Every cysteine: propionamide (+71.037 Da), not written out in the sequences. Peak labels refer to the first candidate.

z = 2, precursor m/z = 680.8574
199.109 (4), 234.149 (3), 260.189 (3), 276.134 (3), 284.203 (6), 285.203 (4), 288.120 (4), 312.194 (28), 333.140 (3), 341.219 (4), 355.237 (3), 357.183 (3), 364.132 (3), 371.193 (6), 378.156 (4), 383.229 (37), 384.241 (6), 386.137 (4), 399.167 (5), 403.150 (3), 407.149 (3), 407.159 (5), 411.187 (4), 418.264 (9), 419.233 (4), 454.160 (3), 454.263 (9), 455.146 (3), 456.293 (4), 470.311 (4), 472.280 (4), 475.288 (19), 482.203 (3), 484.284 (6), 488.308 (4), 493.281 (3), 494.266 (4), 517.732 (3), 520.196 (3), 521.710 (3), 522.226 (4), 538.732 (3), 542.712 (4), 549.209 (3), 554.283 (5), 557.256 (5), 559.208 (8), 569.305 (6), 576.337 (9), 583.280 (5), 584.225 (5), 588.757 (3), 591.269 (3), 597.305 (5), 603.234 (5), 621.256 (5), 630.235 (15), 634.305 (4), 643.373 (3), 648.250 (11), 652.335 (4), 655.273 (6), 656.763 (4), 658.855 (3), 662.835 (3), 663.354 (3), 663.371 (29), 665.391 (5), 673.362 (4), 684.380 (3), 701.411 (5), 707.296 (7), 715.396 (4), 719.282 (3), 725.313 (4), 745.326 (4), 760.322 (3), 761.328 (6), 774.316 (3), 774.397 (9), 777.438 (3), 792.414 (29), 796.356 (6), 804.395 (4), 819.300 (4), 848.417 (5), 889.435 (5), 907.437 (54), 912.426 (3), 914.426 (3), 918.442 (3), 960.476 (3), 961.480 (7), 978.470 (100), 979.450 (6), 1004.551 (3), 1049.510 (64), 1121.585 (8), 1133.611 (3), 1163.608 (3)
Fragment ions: y4 = 418.264; y5 = 475.288; y6 = 576.337; y7 = 663.371; y8 = 792.414; y9 = 907.437; y10 = 978.470; y11 = 1049.510; b2 = 199.109; b3 = 312.194; b4 = 383.229; b5 = 454.263; y8-H2O = 774.397; y9-H2O = 889.435; y10-H2O = 960.476; a4 = 355.237; internal-STGS = 333.140; internal-LAAD = 371.193
Candidate: [Formyl]-GILAADESTGSIAK (confidence 0.90)
Modified residues: formylation on the N-terminus
Monoisotopic mass: 1359.6882 Da
Explained intensity: 54%
Backbone bonds with an ion: 9 of 13
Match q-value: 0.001
Protein match: Fructose-bisphosphate aldolase A (ALDOA, P04075)
Position in protein: 29-42
Organism: Homo sapiens
Stretches of unproven order: G1-I2, S11-K14

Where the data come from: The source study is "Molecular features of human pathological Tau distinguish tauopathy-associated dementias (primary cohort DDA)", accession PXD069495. Derived from Homo sapiens. The peptides result from digestion with trypsin. Instrument for these spectra: timsTOF Pro.